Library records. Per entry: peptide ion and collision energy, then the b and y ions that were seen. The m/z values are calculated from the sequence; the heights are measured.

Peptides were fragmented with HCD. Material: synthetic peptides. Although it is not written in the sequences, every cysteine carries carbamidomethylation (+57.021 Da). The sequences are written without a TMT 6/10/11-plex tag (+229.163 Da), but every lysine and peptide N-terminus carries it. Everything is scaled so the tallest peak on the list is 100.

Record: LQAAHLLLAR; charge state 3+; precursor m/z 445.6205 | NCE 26
175.119	9	y1
246.156	5	y2
343.254	2	b1
359.240	20	y3
361.737	69	y6++
375.727	100	b5++
397.256	3	y7++
432.269	34	b6++
432.774	14	y8++
471.313	11	b2
472.324	78	y4
488.811	14	b7++
496.804	2	y9++
542.350	30	b3
545.353	5	b8++
580.871	2	b9++
585.408	76	y5
613.387	78	b4
722.467	17	y6
750.446	7	b5
793.504	2	y7
864.541	1	y8

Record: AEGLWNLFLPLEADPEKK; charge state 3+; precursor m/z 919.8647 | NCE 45
301.207	17	b1
367.270	3	y2++
376.276	19	y1
430.250	25	b2
480.318	31	y4++
487.271	50	b3
573.350	7	y6++
600.355	100	b4
733.534	11	y2
742.940	1	y9++
786.435	44	b5
862.576	3	y3
900.478	96	b6
959.629	37	y4
986.580	3	y13++
1013.562	20	b7
1074.656	1	y5
1145.693	1	y6
1160.630	6	b8
1273.714	1	b9
1274.736	1	y7
1484.872	1	y9

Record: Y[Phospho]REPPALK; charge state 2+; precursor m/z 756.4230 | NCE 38
376.276	62	y1
473.200	12	b1
489.360	20	y2
512.247	4	b6++
520.327	6	y7++
560.397	7	y3
568.789	4	b7++
629.301	34	b2
657.450	18	y4
754.502	100	y5
758.344	56	b3
883.545	9	y6
1023.486	7	b6
1136.570	13	b7

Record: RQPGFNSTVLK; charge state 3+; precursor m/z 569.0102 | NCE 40
193.639	8	b1++
257.669	8	b2++
334.706	11	b4++
376.276	71	y1
386.271	18	b1
408.240	7	b5++
465.261	28	b6++
489.360	100	y2
508.777	18	b7++
514.330	5	b2
559.301	30	b8++
588.428	43	y3
596.350	1	y9++
608.835	13	b9++
665.377	6	b10++
668.404	6	b4
689.476	20	y4
776.508	18	y5
815.473	7	b5
890.551	6	y6
929.515	8	b6
1016.547	3	b7
1094.641	2	y8
1117.595	7	b8
1191.693	6	y9
1216.664	4	b9
1319.752	1	y10
1329.748	2	b10